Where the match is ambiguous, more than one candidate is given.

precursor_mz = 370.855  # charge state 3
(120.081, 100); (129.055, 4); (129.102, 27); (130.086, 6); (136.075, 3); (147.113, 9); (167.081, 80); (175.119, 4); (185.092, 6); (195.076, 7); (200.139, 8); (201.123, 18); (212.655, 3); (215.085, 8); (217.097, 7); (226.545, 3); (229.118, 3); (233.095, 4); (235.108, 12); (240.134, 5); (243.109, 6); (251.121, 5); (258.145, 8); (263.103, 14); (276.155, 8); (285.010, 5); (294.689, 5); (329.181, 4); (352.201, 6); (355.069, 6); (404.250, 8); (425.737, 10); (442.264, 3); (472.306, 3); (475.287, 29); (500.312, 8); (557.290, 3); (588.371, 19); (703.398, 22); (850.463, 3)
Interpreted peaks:
147.113  y1 +K
276.155  y2 +E
404.250  y3 +K
475.287  y4 +A
588.371  y5 +I
294.689  y5(2+)
703.398  y6 +D
352.201  y6(2+)
850.463  y7 +F
425.737  y7(2+)
129.102  y1-H2O
130.086  y1-NH3
258.145  y2-H2O
233.095  a2
200.139  internal AK
201.123  internal DI-CO
229.118  internal DI
235.108  internal FD-CO
263.103  internal FD
329.181  internal AKE
442.264  internal IAKE
120.081  imm F
Best hit: EMFDIAKEK, 99%
Modified residues: none
Calculated mass: 1109.5427 Da
Matched intensity: 66%
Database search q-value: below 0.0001
From protein: Transcriptional regulator with HTH domain and aminotransferase domain (Ferpe_0343, H9UAE1)
Species: Fervidobacterium pennivorans
Peptide ends: one end was not made by the enzyme
Order taken from the database: E1-M2

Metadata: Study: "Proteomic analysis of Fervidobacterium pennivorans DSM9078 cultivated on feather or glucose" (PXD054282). The sample analysed here came from Fervidobacterium pennivorans DSM 9078. Sample details: strain: DSM 9078; genome: CP003260. Digestion protease: trypsin. The instrument in this experiment was Orbitrap Exploris 480.